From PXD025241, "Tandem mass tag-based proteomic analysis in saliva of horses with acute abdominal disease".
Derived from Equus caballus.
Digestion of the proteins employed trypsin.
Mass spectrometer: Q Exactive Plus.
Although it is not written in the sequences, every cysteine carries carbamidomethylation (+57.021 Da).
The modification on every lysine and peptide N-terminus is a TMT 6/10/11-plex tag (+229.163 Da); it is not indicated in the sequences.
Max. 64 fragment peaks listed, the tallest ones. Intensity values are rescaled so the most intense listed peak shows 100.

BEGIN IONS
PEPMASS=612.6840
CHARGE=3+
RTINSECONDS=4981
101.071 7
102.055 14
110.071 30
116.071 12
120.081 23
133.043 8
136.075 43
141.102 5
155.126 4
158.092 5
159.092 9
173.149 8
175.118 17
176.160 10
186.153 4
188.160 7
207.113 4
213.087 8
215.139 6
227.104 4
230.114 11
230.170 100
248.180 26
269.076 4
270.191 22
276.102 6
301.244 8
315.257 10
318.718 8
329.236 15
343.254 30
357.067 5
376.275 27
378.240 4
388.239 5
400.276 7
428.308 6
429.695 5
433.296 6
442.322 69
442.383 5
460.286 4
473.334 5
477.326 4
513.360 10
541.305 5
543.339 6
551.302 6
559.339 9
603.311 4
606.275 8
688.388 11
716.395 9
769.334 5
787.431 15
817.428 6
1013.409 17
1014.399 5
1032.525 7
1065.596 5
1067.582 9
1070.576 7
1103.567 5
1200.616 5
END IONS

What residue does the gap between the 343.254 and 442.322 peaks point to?
The spacing comes out at 99.068. That corresponds to valine (V), residue mass 99.068.

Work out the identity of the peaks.
175.118 (y1), 460.286 (y4), 688.388 (y6), 1032.525 (y10), 1103.567 (y11), 1200.616 (y12), 343.254 (b1), 442.322 (b2), 158.092 (y1-NH3), 270.191 (y2-H2O), 315.257 (a1), 102.055 (E immonium), 230.170 (intact tag)

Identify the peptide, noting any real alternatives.
* LVPPPAGGTEEVATIR, 99%

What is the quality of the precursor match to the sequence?
Calculation gives m/z 612.6858, hence an error of -2.9 ppm.

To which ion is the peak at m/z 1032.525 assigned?
It is y10 at m/z 1032.525: the last 10 residues (GGTEEVATIR), charge 1+.